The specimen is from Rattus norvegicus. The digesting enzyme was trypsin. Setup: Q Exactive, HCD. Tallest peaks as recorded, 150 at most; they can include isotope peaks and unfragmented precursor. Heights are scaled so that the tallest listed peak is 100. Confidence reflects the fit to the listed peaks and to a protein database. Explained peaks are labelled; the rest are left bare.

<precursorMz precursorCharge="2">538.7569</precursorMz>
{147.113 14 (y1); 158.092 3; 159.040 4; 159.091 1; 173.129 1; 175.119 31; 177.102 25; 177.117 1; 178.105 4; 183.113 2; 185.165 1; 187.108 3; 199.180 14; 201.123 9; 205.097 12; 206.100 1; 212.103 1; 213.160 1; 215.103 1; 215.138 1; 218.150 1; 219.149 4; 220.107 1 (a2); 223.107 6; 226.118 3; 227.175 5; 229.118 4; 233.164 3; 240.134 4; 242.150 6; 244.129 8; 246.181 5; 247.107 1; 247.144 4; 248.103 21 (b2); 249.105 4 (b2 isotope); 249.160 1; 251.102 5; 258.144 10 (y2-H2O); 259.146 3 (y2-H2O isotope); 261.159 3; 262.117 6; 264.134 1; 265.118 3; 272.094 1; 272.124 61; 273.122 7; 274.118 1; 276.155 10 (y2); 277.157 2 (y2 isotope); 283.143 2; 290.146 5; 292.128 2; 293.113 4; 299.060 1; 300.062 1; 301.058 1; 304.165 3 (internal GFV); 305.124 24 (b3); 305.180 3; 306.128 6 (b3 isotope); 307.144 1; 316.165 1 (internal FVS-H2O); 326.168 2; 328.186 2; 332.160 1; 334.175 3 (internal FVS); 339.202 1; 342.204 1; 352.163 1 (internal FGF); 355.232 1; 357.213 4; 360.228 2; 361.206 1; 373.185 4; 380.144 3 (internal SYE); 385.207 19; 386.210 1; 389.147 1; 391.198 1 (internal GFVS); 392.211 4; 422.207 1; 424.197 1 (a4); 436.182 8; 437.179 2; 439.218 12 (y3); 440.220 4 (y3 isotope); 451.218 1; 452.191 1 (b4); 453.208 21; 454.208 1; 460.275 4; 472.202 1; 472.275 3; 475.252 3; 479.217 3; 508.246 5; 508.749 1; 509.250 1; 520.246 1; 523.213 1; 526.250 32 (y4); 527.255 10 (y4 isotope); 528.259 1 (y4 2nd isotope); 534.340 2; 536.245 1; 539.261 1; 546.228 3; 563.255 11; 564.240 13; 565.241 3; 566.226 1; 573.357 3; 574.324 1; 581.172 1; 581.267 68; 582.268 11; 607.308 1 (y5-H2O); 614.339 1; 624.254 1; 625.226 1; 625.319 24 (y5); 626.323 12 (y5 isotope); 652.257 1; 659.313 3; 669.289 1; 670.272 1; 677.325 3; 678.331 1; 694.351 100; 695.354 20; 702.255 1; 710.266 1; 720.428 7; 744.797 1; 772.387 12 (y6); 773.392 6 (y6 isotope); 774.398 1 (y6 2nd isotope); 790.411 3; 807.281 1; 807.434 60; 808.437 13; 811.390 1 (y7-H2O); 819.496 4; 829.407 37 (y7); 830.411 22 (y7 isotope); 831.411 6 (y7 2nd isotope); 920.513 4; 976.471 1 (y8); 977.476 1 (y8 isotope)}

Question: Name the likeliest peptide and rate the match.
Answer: {"[+43.0058]-GFGFVSYEK": "85%"}

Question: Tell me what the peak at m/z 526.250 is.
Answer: The peak at m/z 526.250 is assigned to y4, which represents the last 4 residues (SYEK), charge 1+.

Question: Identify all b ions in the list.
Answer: b2, b3 and b4.

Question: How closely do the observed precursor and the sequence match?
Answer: Calculated m/z 538.7560 implies an error of +1.7 ppm.